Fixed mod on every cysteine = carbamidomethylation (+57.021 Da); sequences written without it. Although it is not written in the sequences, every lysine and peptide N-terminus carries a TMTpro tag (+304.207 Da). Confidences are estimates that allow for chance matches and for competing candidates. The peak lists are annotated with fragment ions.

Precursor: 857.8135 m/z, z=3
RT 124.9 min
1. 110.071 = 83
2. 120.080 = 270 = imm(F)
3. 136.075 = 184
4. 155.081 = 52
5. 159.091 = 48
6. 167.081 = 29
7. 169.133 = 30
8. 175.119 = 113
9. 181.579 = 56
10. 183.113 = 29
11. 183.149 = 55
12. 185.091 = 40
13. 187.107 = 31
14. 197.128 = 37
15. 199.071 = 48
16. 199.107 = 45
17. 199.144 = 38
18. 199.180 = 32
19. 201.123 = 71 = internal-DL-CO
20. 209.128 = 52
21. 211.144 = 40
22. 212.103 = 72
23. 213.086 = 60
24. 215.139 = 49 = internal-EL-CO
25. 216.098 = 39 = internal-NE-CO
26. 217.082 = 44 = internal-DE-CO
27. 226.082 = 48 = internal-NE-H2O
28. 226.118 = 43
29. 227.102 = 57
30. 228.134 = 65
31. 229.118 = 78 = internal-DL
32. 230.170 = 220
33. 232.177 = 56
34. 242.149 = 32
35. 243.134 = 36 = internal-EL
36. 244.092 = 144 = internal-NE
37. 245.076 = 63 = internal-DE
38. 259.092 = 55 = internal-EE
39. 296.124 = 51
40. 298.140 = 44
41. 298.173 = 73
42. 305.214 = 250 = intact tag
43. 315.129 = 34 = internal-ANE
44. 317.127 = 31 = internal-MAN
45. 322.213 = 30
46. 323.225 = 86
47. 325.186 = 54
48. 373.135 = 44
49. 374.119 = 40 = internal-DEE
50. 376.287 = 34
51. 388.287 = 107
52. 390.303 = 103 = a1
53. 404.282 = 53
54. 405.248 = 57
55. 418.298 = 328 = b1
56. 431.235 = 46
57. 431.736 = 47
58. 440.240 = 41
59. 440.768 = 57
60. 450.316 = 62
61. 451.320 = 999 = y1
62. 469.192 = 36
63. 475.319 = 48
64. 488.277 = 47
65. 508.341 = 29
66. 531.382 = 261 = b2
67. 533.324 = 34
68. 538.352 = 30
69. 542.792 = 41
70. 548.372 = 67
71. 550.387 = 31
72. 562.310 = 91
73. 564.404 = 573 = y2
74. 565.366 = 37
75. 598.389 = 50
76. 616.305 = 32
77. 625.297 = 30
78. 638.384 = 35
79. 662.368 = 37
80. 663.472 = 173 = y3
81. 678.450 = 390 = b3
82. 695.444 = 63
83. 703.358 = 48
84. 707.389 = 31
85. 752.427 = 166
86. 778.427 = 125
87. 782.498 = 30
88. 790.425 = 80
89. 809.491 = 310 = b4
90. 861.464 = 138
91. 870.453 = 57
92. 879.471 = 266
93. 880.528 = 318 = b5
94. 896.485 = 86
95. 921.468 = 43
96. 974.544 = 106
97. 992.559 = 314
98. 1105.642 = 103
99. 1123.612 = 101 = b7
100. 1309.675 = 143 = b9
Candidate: LLFMANEADLDEELVIK
Match probability: 99%
Formula: C104[13C]14H193N21[15N]4O35S
Monoisotopic mass: 2570.4163 Da
Error: +0.9 ppm
Share of listed intensity explained: 50%
Bonds covered: 10 of 16
Protein's organism: Mus musculus

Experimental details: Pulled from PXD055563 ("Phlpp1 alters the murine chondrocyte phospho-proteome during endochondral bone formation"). Sample origin: Mus musculus. Peptides were generated by digestion with trypsin. Instrument | Orbitrap Fusion Lumos.